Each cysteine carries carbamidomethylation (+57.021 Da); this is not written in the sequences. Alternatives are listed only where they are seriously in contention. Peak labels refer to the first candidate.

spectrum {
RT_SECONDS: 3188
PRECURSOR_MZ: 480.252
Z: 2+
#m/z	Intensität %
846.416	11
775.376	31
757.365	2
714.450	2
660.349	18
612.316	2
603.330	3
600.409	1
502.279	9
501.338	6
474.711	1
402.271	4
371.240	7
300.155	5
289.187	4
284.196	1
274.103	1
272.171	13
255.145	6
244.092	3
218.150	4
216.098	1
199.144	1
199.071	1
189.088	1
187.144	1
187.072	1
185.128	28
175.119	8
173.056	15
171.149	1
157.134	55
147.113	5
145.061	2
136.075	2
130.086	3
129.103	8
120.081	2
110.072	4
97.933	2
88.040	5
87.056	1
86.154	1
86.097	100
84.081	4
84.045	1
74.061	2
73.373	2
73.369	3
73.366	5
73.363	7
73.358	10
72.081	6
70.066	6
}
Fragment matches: 175.119 = y1 +R, 272.171 = y2 +P, 371.240 = y3 +V, 502.279 = y4 +M, 603.330 = y5 +T, 660.349 = y6 +G, 775.376 = y7 +D, 846.416 = y8 +A, 185.128 = b2 +LA, 300.155 = b3 +D, 255.145 = y2-NH3, 757.365 = y7-H2O, 157.134 = a2, 187.072 = AD internal, 274.103 = DGT internal, 70.066 = immonium P, 72.081 = immonium V, 74.061 = immonium T, 86.097 = immonium L/I, 88.040 = immonium D
Peptide: LADGTMVPR (confident, 99%)
Calculated monoisotopic mass: 958.4906 Da; Share of listed intensity explained: 74%; Bond coverage: 8 of 8; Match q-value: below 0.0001; Neutral mass: 958.489 Da
Looks chimeric with: DGANVVIAAK, charge 2, m/z 479.27; its peaks: 147.113 = y1, 173.056 = b2, 218.150 = y2, 244.092 = b3, 289.187 = y3, 402.271 = y4, 501.338 = y5, 600.409 = y6, 714.450 = y7

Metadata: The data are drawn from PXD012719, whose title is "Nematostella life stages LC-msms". Taxon: Nematostella vectensis. The proteins underwent trypsin digestion. Fragmentation was carried out by HCD, with Q Exactive as the instrument.